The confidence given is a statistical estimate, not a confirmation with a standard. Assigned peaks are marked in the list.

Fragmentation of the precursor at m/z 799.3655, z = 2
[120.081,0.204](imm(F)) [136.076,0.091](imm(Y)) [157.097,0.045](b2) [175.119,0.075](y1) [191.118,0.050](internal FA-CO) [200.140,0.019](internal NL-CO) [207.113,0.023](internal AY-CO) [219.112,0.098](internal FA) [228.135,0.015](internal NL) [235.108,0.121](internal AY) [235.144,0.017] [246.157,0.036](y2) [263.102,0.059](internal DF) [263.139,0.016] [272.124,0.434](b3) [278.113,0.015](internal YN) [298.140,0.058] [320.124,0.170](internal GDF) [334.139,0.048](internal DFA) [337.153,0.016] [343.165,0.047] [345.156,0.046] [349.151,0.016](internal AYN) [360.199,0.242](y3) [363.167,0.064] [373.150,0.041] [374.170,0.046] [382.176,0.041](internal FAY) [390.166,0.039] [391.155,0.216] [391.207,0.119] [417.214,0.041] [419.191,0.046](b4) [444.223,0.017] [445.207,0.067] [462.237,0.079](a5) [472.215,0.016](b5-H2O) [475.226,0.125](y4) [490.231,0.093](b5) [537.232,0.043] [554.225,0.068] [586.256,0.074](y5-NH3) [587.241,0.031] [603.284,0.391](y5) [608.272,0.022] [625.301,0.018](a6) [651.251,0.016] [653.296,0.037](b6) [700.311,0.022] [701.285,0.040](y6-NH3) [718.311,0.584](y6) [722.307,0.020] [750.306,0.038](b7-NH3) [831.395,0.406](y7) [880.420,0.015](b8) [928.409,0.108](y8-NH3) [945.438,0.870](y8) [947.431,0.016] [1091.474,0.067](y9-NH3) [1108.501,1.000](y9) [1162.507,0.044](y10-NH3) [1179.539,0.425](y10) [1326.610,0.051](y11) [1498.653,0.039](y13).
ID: VGDFAYNLDQDNAR (prob. 99%)
Explained intensity: 85% | Species: Homo sapiens

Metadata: This sample is of Homo sapiens origin. Peptides were fragmented with HCD.